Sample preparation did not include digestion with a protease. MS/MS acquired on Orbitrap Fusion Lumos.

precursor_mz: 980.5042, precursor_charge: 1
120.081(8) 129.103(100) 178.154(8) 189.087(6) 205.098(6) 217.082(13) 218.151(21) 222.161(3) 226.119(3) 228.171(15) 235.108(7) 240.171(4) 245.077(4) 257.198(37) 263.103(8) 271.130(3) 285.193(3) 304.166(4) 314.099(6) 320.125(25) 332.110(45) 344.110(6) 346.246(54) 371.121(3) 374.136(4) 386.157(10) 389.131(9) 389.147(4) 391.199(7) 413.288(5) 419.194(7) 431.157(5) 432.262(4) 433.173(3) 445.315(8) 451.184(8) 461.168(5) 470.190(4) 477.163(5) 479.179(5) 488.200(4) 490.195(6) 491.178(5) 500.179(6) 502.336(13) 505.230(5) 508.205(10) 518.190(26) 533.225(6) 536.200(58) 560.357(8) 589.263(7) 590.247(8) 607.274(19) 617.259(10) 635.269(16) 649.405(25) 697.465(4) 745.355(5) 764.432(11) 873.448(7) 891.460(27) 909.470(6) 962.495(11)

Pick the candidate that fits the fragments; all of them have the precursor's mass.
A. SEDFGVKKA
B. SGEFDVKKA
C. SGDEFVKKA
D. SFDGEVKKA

The peptide is SEDFGVKKA (A).

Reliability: almost certain
Fragment ions: 120.081 is imm. F | 189.087 is a2 | 205.098 is internal FG | 217.082 is b2 | 218.151 is y2 | 228.171 is internal VK | 235.108 is internal DF-CO | 245.077 is internal ED | 257.198 is internal KK | 263.103 is internal DF | 285.193 is internal GVK | 304.166 is internal FGV | 320.125 is internal DFG | 332.110 is b3 | 346.246 is y3 | 413.288 is internal GVKK | 419.194 is internal DFGV | 432.262 is internal FGVK | 445.315 is y4 | 451.184 is a4 | 461.168 is b4-H2O | 479.179 is b4 | 502.336 is y5 | 508.205 is a5 | 518.190 is b5-H2O | 536.200 is b5 | 607.274 is a6 | 617.259 is b6-H2O | 635.269 is b6 | 649.405 is y6 | 745.355 is b7-H2O | 764.432 is y7 | 873.448 is b8-H2O | 891.460 is b8 | 962.495 is prec-H2O